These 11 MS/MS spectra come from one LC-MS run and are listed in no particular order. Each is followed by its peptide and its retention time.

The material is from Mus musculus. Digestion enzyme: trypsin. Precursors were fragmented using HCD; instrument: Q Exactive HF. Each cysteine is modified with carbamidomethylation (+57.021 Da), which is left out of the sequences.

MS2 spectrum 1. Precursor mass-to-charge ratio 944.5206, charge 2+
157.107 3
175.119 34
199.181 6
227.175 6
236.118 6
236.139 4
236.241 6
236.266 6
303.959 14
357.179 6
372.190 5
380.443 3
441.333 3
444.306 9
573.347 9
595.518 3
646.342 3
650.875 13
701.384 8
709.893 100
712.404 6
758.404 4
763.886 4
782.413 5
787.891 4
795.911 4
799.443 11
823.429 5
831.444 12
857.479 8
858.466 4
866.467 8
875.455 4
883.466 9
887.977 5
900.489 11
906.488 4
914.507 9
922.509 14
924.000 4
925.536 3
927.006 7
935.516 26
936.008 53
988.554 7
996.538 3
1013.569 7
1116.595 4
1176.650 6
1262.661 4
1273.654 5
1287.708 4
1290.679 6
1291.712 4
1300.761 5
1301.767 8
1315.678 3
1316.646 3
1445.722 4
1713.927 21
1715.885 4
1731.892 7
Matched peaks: 157.107 -> y_1-H2O, 175.119 -> y_1, 199.181 -> a_2, 227.175 -> b_2, 357.179 -> internal-LAGD, 372.190 -> internal-AGDK, 444.306 -> y_3, 573.347 -> y_4, 701.384 -> y_11-NH3++, 709.893 -> y_11++, 712.404 -> b_7, 758.404 -> y_12-H2O++, 782.413 -> y_6-NH3, 795.911 -> y_13++, 799.443 -> y_6, 831.444 -> y_14++, 857.479 -> b_15++, 875.455 -> b_8, 883.466 -> y_7-NH3, 887.977 -> y_15++, 900.489 -> y_7, 935.516 -> precursor-H2O++, 936.008 -> precursor-NH3++, 988.554 -> b_9, 996.538 -> y_8-NH3, 1013.569 -> y_8, 1176.650 -> y_9, 1273.654 -> y_10-NH3, 1290.679 -> y_10, 1315.678 -> b_12, 1713.927 -> b_15
Top hit: ILAGDKNYITPEELRR [secure, 99%]
Recorded at 39.5 min

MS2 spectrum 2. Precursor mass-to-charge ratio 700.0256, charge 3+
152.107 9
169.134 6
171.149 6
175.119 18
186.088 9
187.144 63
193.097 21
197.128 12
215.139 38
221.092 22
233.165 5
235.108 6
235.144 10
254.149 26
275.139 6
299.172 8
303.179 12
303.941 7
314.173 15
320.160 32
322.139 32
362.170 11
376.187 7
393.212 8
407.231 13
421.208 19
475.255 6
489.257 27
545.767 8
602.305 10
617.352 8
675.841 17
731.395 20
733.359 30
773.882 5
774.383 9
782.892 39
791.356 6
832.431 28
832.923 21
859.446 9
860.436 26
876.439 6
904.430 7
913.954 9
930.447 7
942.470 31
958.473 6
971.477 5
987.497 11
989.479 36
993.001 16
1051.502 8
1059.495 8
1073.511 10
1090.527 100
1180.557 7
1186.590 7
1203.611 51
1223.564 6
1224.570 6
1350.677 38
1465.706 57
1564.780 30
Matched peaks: 175.119 -> y_1, 187.144 -> a_2, 193.097 -> internal-GY-CO, 197.128 -> b_2-H2O, 215.139 -> b_2, 221.092 -> internal-GY, 254.149 -> b_3-H2O, 303.179 -> y_2, 314.173 -> internal-VVD, 320.160 -> internal-GYV, 322.139 -> internal-TGY, 362.170 -> internal-VDF, 376.187 -> internal-DFL, 421.208 -> internal-TGYV, 475.255 -> internal-VDFL, 489.257 -> y_3, 545.767 -> y_8++, 602.305 -> y_9++, 617.352 -> y_4, 675.841 -> y_10++, 731.395 -> y_5, 733.359 -> y_11++, 773.882 -> y_12-H2O++, 774.383 -> y_12-NH3++, 782.892 -> y_12++, 832.431 -> y_13++, 860.436 -> y_6, 913.954 -> y_14++, 942.470 -> y_15++, 971.477 -> y_7-H2O, 989.479 -> y_7, 1073.511 -> y_8-NH3, 1090.527 -> y_8, 1186.590 -> y_9-NH3, 1203.611 -> y_9, 1350.677 -> y_10, 1465.706 -> y_11, 1564.780 -> y_12
Top hit: ITGYVVDFLTEENKWQR [secure, 99%]
Recorded at 74.8 min

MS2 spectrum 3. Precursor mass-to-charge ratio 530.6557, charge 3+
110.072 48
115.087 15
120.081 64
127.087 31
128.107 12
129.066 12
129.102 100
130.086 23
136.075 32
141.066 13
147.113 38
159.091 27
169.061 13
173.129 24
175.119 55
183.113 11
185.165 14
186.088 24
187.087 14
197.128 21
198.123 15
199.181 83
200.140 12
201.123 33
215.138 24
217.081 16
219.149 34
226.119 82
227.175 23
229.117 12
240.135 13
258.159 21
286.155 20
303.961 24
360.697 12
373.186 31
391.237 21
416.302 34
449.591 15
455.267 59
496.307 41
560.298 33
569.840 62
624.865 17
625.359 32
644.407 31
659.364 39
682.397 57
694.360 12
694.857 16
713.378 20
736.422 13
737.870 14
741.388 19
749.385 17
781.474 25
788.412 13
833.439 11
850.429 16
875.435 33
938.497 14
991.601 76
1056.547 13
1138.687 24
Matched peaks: 110.072 -> imm(H), 120.081 -> imm(F), 175.119 -> y_1, 199.181 -> a_2, 200.140 -> y_3-NH3++, 227.175 -> b_2, 373.186 -> internal-PQF, 391.237 -> y_6++, 416.302 -> y_3, 455.267 -> y_11+++, 496.307 -> y_8++, 569.840 -> y_9++, 624.865 -> y_10-H2O++, 625.359 -> y_10-NH3++, 644.407 -> y_5, 682.397 -> y_11++, 781.474 -> y_6, 991.601 -> y_8, 1138.687 -> y_9
Top hit: LLPQFPLHLDKIR [secure, 99%]
Recorded at 61.3 min

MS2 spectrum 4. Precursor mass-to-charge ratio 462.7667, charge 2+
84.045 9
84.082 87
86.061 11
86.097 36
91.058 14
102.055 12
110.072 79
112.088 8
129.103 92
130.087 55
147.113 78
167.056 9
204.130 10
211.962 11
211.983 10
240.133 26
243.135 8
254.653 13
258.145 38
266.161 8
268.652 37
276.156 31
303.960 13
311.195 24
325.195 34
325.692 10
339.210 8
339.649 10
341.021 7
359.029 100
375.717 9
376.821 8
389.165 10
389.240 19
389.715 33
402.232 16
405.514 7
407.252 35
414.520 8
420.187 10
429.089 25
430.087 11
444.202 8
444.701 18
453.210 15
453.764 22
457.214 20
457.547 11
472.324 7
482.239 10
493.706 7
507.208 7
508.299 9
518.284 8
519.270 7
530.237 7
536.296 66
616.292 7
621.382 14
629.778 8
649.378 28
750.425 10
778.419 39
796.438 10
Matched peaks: 84.045 -> imm(E-H2O), 84.082 -> imm(K-NH3), 86.097 -> imm(L/I), 102.055 -> imm(E), 110.072 -> imm(H), 112.088 -> imm(R-NH3), 129.103 -> y_1-H2O, 130.087 -> y_1-NH3, 147.113 -> y_1, 243.135 -> internal-EL, 258.145 -> y_2-H2O, 268.652 -> b_4++, 276.156 -> y_2, 325.195 -> b_5++, 389.240 -> y_3, 389.715 -> b_6++, 407.252 -> b_3, 453.764 -> precursor-H2O++, 508.299 -> a_4, 518.284 -> y_4, 519.270 -> b_4-NH3, 536.296 -> b_4, 621.382 -> a_5, 649.378 -> b_5, 750.425 -> a_6, 778.419 -> b_6
Top hit: RIHELEK [secure, 98%]
Recorded at 8.8 min

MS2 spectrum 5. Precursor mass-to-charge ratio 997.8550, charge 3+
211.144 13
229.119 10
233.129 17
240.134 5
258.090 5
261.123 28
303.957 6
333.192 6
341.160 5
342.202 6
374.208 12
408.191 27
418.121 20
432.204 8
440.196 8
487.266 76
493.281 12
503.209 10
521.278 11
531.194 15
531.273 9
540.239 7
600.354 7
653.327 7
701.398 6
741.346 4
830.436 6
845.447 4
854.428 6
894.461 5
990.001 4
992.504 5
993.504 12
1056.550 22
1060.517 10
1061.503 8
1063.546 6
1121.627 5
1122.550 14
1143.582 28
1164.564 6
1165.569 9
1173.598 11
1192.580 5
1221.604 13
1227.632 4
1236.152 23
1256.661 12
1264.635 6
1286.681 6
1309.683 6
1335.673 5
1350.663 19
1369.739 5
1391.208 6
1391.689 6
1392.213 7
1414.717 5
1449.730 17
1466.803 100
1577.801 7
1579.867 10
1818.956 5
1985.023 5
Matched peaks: 211.144 -> b_2, 229.119 -> internal-VE, 233.129 -> internal-PY-CO, 261.123 -> internal-PY, 333.192 -> y_2, 341.160 -> internal-PGW, 342.202 -> y_6-H2O++, 374.208 -> b_3, 408.191 -> internal-PYF, 487.266 -> y_4, 493.281 -> a_4, 521.278 -> b_4, 540.239 -> internal-PANQE, 600.354 -> y_5, 653.327 -> internal-PANQEI, 701.398 -> y_6, 830.436 -> y_7, 993.504 -> y_8, 1060.517 -> b_9, 1122.550 -> y_9, 1143.582 -> y_19-NH3++, 1173.598 -> b_10, 1221.604 -> y_10, 1227.632 -> y_21-NH3++, 1236.152 -> y_21++, 1286.681 -> b_11, 1309.683 -> y_22++, 1350.663 -> y_11, 1391.208 -> y_23++, 1414.717 -> b_12, 1449.730 -> y_12, 1577.801 -> y_13, 1818.956 -> y_15
Top hit: IPYFPANQEILQKVEVEYETLPGWK [secure, 99%]
Recorded at 82.6 min

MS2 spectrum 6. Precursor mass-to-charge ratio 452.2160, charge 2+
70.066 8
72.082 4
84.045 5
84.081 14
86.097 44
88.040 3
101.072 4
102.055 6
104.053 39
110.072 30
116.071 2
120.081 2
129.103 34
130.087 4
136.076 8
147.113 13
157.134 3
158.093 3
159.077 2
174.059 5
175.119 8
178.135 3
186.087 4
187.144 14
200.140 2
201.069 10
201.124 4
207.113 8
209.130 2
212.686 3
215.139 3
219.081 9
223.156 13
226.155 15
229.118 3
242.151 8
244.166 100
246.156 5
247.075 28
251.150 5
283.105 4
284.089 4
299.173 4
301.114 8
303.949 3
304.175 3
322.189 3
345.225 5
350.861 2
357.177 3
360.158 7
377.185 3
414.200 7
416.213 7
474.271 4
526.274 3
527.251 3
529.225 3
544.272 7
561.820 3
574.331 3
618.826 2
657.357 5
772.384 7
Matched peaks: 70.066 -> imm(P), 84.045 -> imm(Q-NH3), 84.081 -> imm(K-NH3), 86.097 -> imm(L/I), 88.040 -> imm(D), 101.072 -> imm(Q), 104.053 -> imm(M), 129.103 -> y_1-H2O, 130.087 -> y_1-NH3, 147.113 -> y_1, 158.093 -> internal-QG-CO, 186.087 -> internal-QG, 201.124 -> internal-DI-CO, 219.081 -> a_2, 226.155 -> y_2-H2O, 229.118 -> internal-DI, 242.151 -> internal-IQ, 244.166 -> y_2, 247.075 -> b_2, 299.173 -> internal-IQG, 301.114 -> internal-QGD, 357.177 -> internal-DIQ, 360.158 -> b_3, 414.200 -> internal-DIQG, 416.213 -> y_4, 527.251 -> y_5-NH3, 544.272 -> y_5, 657.357 -> y_6, 772.384 -> y_7
Top hit: MDIQGDPK [secure, 99%]
Recorded at 21.5 min

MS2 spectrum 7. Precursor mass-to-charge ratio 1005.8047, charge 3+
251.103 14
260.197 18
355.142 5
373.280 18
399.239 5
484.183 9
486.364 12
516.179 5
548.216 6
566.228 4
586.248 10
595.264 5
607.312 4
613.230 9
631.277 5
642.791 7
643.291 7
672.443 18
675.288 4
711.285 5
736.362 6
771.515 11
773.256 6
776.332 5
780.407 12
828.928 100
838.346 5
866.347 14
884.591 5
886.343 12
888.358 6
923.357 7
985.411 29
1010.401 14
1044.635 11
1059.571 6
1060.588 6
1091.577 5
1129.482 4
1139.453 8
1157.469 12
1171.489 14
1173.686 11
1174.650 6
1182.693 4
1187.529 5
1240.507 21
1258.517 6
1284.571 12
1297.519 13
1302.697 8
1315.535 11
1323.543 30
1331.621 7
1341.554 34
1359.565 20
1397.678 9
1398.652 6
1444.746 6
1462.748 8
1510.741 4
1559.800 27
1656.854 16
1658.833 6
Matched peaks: 251.103 -> a_2, 260.197 -> y_2, 355.142 -> internal-PPC, 373.280 -> y_3, 399.239 -> internal-IVW, 484.183 -> internal-PPCE, 486.364 -> y_4, 516.179 -> internal-PCEE, 548.216 -> b_4-H2O, 566.228 -> b_4, 613.230 -> internal-PPCEE, 672.443 -> y_5, 711.285 -> b_5-H2O, 771.515 -> y_6, 773.256 -> internal-PPCEEC, 780.407 -> y_12++, 828.928 -> y_13++, 866.347 -> b_6, 884.591 -> y_7, 923.357 -> b_7, 1010.401 -> b_8, 1044.635 -> y_8, 1129.482 -> a_9, 1139.453 -> b_9-H2O, 1157.469 -> b_9, 1173.686 -> y_9, 1240.507 -> b_10-H2O, 1258.517 -> b_10, 1302.697 -> y_10, 1341.554 -> b_11-H2O, 1359.565 -> b_11, 1444.746 -> y_11-H2O, 1462.748 -> y_11, 1559.800 -> y_12, 1656.854 -> y_13
Top hit: DYWTYHGSFTTPPCEECIVWLLLK [secure, 99%]
Recorded at 87.2 min

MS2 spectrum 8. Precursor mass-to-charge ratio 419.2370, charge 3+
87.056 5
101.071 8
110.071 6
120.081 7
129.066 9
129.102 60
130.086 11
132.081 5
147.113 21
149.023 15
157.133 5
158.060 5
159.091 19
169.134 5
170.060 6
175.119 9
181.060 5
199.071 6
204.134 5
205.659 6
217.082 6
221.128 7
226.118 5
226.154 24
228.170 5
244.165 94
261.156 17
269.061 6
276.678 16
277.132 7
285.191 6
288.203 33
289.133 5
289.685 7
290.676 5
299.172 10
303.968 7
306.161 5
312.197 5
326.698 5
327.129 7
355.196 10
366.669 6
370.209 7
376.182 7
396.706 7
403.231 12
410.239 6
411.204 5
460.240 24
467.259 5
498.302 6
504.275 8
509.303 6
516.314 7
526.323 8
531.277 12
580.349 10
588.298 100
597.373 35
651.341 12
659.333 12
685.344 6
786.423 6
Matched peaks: 87.056 -> imm(N), 101.071 -> internal-AG-CO, 129.066 -> internal-AG, 129.102 -> y_1-H2O, 130.086 -> y_1-NH3, 147.113 -> y_1, 199.071 -> internal-SE-H2O, 217.082 -> internal-SE, 226.154 -> y_2-H2O, 228.170 -> b_2, 244.165 -> y_2, 290.676 -> b_6-NH3++, 299.172 -> internal-AIN, 355.196 -> y_3-H2O, 370.209 -> internal-AINA, 460.240 -> y_4, 509.303 -> b_5-NH3, 531.277 -> y_5, 580.349 -> b_6-NH3, 588.298 -> y_6, 597.373 -> b_6, 659.333 -> y_7
Top hit: VKAINAAGASEPK [secure, 99%]
Recorded at 15.5 min

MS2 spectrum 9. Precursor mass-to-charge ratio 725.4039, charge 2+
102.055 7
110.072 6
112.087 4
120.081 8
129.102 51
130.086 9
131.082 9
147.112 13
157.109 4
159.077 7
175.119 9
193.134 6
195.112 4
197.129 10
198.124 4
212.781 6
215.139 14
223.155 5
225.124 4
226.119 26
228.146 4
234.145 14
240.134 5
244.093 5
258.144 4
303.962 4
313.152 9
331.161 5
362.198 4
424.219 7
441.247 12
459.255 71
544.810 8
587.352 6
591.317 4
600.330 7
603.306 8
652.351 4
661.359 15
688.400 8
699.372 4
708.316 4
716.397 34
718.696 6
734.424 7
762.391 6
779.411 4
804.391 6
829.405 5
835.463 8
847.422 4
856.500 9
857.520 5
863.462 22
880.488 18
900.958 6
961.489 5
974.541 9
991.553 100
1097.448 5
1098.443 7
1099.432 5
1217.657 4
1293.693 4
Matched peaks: 112.087 -> imm(R-NH3), 120.081 -> imm(F), 129.102 -> y_1-H2O, 130.086 -> y_1-NH3, 147.112 -> y_1, 198.124 -> internal-PQ-CO, 226.119 -> internal-PQ, 228.146 -> b_2, 234.145 -> y_2, 313.152 -> internal-PQS, 362.198 -> y_3, 441.247 -> y_4-H2O, 459.255 -> y_4, 544.810 -> b_9++, 587.352 -> y_5, 600.330 -> b_10-NH3++, 603.306 -> b_5, 652.351 -> b_11++, 688.400 -> a_6, 699.372 -> b_6-NH3, 716.397 -> b_6, 734.424 -> y_6, 835.463 -> a_7, 863.462 -> b_7, 974.541 -> b_8-NH3, 991.553 -> b_8, 1293.693 -> y_11
Top hit: RAPMFIFKPQSK [secure, 99%]
Recorded at 33.9 min

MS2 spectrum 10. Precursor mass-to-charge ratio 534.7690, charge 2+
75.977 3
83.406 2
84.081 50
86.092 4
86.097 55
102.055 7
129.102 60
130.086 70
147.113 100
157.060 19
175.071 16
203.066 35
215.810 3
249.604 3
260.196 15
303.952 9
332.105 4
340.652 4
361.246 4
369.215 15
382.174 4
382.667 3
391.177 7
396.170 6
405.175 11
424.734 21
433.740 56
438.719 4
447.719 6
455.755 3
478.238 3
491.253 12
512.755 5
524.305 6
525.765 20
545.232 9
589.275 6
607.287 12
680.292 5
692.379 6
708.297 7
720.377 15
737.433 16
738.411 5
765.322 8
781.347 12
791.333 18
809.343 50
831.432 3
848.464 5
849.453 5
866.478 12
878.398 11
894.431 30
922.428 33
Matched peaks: 84.081 -> imm(K-NH3), 86.097 -> imm(L/I), 102.055 -> imm(E), 129.102 -> y_1-H2O, 130.086 -> y_1-NH3, 147.113 -> y_1, 175.071 -> a_2, 203.066 -> b_2, 260.196 -> y_2, 332.105 -> b_3, 361.246 -> y_3, 369.215 -> y_6++, 396.170 -> b_7-H2O++, 405.175 -> b_7++, 424.734 -> y_7-H2O++, 433.740 -> y_7++, 478.238 -> internal-GRYT, 491.253 -> y_8++, 524.305 -> y_4, 525.765 -> precursor-H2O++, 545.232 -> b_5, 708.297 -> b_6, 737.433 -> y_6, 781.347 -> a_7, 791.333 -> b_7-H2O, 809.343 -> b_7, 848.464 -> y_7-H2O, 849.453 -> y_7-NH3, 866.478 -> y_7, 894.431 -> a_8, 922.428 -> b_8
Top hit: SDEGRYTIK [secure, 99%]
Recorded at 15.7 min

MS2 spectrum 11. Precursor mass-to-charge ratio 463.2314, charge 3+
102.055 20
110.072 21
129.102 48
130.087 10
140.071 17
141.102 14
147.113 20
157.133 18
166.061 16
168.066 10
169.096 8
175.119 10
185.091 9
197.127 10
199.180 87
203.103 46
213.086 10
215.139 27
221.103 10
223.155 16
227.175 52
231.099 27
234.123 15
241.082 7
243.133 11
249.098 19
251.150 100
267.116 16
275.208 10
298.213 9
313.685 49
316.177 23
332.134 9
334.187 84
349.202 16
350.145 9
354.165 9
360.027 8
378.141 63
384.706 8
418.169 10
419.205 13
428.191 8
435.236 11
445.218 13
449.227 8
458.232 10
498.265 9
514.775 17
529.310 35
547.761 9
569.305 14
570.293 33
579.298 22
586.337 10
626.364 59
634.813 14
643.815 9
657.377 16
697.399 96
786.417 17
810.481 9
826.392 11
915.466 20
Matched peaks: 102.055 -> imm(E), 110.072 -> imm(H), 129.102 -> y_1-H2O, 130.087 -> y_1-NH3, 147.113 -> y_1, 203.103 -> a_2, 213.086 -> b_2-H2O, 231.099 -> b_2, 384.706 -> y_6-H2O++, 514.775 -> y_8++, 570.293 -> y_9-H2O++, 579.298 -> y_9++, 634.813 -> y_10-H2O++, 643.815 -> y_10++, 786.417 -> y_6, 826.392 -> b_7-H2O
Top hit: TEEELLEIM[+15.9949]HK [probable, 95%]
Recorded at 17.0 min